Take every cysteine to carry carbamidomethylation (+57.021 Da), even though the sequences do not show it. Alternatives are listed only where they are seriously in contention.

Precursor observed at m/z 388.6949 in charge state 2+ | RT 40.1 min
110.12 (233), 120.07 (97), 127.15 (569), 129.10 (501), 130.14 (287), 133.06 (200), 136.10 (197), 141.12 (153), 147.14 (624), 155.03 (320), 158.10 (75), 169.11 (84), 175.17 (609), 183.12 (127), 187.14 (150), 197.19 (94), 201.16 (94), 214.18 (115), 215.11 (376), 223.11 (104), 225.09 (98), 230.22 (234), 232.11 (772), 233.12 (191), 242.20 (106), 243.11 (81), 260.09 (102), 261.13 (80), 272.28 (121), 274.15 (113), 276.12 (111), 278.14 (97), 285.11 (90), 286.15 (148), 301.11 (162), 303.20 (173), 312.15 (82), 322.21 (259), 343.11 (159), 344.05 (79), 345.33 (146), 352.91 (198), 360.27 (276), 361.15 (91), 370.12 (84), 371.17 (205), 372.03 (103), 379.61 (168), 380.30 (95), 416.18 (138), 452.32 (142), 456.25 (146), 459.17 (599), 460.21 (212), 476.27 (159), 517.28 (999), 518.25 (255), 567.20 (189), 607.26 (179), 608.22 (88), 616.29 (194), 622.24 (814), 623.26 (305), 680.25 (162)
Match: CAKGQGR
How sure: low
Alternatives: GKDASGNK, very low
Peak identities (best match):
110.12 233 ?
120.07 97 ?
127.15 569 ?
129.10 501 ?
130.14 287 ?
133.06 200 a1
136.10 197 ?
141.12 153 ?
147.14 624 ?
155.03 320 ?
158.10 75 y1-NH3
169.11 84 ?
175.17 609 y1
183.12 127 ?
187.14 150 ?
197.19 94 ?
201.16 94 ?
214.18 115 y2-H2O or b2-H2O
215.11 376 ?
223.11 104 ?
225.09 98 ?
230.22 234 ?
232.11 772 b2 or y2
233.12 191 ?
242.20 106 ?
243.11 81 ?
260.09 102 ?
261.13 80 ?
272.28 121 ?
274.15 113 ?
276.12 111 ?
278.14 97 ?
285.11 90 ?
286.15 148 ?
301.11 162 ?
303.20 173 ?
312.15 82 ?
322.21 259 ?
343.11 159 b3-NH3 or y3-NH3
344.05 79 ?
345.33 146 ?
352.91 198 ?
360.27 276 y3 or b3
361.15 91 ?
370.12 84 ?
371.17 205 ?
372.03 103 ?
379.61 168 ?
380.30 95 ?
416.18 138 ?
452.32 142 ?
456.25 146 ?
459.17 599 ?
460.21 212 ?
476.27 159 ?
517.28 999 ?
518.25 255 ?
567.20 189 ?
607.26 179 ?
608.22 88 ?
616.29 194 y6
622.24 814 ?
623.26 305 ?
680.25 162 ?

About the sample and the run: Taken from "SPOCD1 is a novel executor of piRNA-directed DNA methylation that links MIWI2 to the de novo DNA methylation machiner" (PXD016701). Taxon: Mus musculus. Sample details: material: foetal testis; time: embryonic day 16.5; genotype: Spocd1 HA-tagged (Spocd1HA/+); treatment: benzonase; extract: anti-HA immunoprecipitation. The proteins underwent trypsin digestion. Mass spectrometer Orbitrap Fusion Lumos, fragmentation HCD. Fragment m/z values are accurate only to about 0.5.